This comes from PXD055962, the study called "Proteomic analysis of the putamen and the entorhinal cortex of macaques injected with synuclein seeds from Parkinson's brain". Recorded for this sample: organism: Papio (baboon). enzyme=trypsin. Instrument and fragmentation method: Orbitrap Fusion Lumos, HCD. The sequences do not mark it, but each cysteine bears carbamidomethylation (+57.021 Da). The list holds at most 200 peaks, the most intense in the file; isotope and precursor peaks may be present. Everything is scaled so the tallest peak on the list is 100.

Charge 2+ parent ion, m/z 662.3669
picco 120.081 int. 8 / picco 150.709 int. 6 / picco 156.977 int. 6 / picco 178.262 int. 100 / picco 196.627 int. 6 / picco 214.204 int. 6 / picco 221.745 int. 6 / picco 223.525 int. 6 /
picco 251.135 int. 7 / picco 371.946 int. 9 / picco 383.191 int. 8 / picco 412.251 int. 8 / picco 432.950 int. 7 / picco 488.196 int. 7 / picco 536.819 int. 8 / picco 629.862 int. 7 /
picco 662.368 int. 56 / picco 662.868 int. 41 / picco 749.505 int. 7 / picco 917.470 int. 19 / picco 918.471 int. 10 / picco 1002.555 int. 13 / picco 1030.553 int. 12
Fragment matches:
662.368: p++
662.868: p++ M+1
917.470: b8
1002.555: a9
1030.553: b9
918.471: b8 M+1
120.081: imm F
Ranking:
  HVRSHGDKLFK	0.60